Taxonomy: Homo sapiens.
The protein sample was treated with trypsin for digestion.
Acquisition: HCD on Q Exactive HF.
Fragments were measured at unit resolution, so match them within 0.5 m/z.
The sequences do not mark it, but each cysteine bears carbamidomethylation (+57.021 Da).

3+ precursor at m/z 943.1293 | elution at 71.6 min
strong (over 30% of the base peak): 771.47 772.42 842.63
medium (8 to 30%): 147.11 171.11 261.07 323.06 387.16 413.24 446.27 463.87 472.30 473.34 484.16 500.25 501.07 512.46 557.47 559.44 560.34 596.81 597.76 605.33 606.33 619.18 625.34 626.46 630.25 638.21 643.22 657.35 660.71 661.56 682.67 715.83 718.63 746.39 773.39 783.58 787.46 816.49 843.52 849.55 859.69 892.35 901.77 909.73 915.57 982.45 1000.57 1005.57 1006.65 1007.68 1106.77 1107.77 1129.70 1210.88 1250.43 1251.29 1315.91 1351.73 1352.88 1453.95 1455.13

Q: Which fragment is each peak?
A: [(147.11, "y1"), (387.16, "b4"), (472.30, "a5"), (500.25, "b5"), (657.35, "y6-NH3"), (771.47, "y7"), (772.42, "y7 isotope"), (842.63, "y8"), (843.52, "y8 isotope"), (982.45, "b9-H2O"), (1000.57, "b9"), (1005.57, "y9"), (1106.77, "y10"), (1107.77, "y10 isotope"), (1129.70, "b10"), (1250.43, "y12"), (1251.29, "y12 isotope"), (1351.73, "y13")]

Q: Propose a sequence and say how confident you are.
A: VDGDICLLNEFSITGSTYAPEGEVLK
Probability: 0.99

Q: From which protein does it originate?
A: Sarcoplasmic/endoplasmic reticulum calcium ATPase 1 (ATP2A1, O14983), residues 372 to 397.